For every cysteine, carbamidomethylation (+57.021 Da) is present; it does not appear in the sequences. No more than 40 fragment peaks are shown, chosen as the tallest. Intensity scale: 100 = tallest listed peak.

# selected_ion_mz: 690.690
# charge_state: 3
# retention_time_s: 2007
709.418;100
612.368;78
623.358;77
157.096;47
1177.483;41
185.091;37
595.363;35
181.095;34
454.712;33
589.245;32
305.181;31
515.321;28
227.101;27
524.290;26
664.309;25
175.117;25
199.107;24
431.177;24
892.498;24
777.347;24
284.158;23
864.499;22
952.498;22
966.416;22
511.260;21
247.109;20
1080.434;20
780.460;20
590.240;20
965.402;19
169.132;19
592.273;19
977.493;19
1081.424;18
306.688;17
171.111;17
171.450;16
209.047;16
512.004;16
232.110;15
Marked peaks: 305.181 = y3 +ASK, 515.321 = y5 +PI, 612.368 = y6 +P, 306.688 = y6(2+), 709.418 = y7 +P, 780.460 = y8 +A, 952.498 = y10 +GD, 185.091 = b2 +SP, 284.158 = b3 +V, 157.096 = a2
Assignment: SPVATPHSAQAAGDAPPPIASK 0.90
Modified residues: none | Molecular formula: C90H144N26O30 | Theoretical neutral mass: 2069.0542 Da | Explained intensity: 35% | Bond coverage: 8 of 21 | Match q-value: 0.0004 | Protein: Phosphatidate cytidylyltransferase (cdsA, A0A0K2GB72)

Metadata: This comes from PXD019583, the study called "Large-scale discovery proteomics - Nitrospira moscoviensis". The sample was taken from Nitrospira moscoviensis. Digest: trypsin. Instrument for these spectra: Q Exactive.